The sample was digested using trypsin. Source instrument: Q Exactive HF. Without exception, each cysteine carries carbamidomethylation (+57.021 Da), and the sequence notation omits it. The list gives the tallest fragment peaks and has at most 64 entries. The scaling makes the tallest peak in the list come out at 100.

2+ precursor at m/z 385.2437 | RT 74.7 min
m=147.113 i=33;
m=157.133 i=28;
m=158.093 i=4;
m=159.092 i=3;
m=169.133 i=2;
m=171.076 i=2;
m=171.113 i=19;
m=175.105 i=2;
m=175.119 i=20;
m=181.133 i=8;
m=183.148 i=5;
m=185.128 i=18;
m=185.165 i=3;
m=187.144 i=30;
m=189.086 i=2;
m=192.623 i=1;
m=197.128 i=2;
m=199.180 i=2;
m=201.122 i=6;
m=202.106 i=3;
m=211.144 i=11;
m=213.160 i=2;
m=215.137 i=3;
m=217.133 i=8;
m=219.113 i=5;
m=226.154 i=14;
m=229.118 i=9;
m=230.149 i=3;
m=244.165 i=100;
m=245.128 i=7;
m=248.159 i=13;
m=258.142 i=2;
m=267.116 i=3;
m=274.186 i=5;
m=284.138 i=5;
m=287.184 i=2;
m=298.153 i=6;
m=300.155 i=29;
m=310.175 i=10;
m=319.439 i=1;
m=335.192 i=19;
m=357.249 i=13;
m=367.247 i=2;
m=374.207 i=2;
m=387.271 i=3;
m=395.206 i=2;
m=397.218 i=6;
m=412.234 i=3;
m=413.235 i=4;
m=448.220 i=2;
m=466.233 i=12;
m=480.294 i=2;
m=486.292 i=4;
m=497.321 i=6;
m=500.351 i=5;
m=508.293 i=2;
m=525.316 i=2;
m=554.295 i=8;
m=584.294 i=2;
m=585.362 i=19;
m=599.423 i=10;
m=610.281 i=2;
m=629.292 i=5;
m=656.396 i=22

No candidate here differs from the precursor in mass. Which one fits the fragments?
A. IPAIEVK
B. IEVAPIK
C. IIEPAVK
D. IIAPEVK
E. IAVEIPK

E

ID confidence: almost certain
Labelled peaks: y1 at 147.113, a2 at 157.133, int(AV) at 171.113, int(IP-CO) at 183.148, b2 at 185.128, int(VE-CO) at 201.122, int(IP) at 211.144, y2-H2O at 226.154, int(VE) at 229.118, y2 at 244.165, int(AVE) at 300.155, y3 at 357.249, b4 at 413.235, y4 at 486.292, y5 at 585.362, y6 at 656.396